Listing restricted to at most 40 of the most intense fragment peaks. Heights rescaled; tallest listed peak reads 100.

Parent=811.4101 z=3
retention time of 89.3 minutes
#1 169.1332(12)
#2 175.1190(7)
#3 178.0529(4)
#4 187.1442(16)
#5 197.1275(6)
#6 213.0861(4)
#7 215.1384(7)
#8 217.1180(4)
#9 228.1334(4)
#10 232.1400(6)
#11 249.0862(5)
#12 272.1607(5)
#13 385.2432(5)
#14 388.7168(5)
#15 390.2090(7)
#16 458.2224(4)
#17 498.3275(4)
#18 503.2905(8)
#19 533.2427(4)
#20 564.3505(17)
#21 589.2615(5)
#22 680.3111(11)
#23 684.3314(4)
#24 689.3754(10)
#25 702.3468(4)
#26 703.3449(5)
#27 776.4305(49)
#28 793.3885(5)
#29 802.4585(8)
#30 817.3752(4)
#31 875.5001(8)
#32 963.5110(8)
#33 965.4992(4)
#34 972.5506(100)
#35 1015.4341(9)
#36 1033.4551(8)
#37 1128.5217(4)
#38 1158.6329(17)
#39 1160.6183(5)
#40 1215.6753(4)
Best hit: TIDQMLN(deam)SELQWPVPDIYLR (prob. 0.98)
Formula: C110H170N26O34S
Monoisotopic mass: 2431.2093 Da
Precursor error: -0.4 ppm
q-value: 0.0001
Species: Homo sapiens
Neutral mass: 2431.208 Da
Peak labels:
#1 169.1332(12) (none)
#2 175.1190(7) (y1+)
#3 178.0529(4) (none)
#4 187.1442(16) (a2+)
#5 197.1275(6) (b2-H2O+)
#6 213.0861(4) (internal-PD)
#7 215.1384(7) (b2+)
#8 217.1180(4) (none)
#9 228.1334(4) (none)
#10 232.1400(6) (none)
#11 249.0862(5) (none)
#12 272.1607(5) (none)
#13 385.2432(5) (none)
#14 388.7168(5) (y6++)
#15 390.2090(7) (none)
#16 458.2224(4) (b4+)
#17 498.3275(4) (none)
#18 503.2905(8) (none)
#19 533.2427(4) (none)
#20 564.3505(17) (y4+)
#21 589.2615(5) (b5+)
#22 680.3111(11) (none)
#23 684.3314(4) (b6-H2O+)
#24 689.3754(10) (none)
#25 702.3468(4) (b6+)
#26 703.3449(5) (none)
#27 776.4305(49) (y6+)
#28 793.3885(5) (none)
#29 802.4585(8) (none)
#30 817.3752(4) (b7+)
#31 875.5001(8) (y7+)
#32 963.5110(8) (none)
#33 965.4992(4) (none)
#34 972.5506(100) (y8+)
#35 1015.4341(9) (b9-H2O+)
#36 1033.4551(8) (b9+)
#37 1128.5217(4) (b10-H2O+)
#38 1158.6329(17) (y9+)
#39 1160.6183(5) (none)
#40 1215.6753(4) (none)

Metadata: Taxonomy: Homo sapiens. Sample conditions: material: depleted plasma; time: baseline; treatment: none (pre-treatment); clinical group: axial spondyloarthritis, responder. Enzyme: trypsin. Data were collected on Q Exactive HF.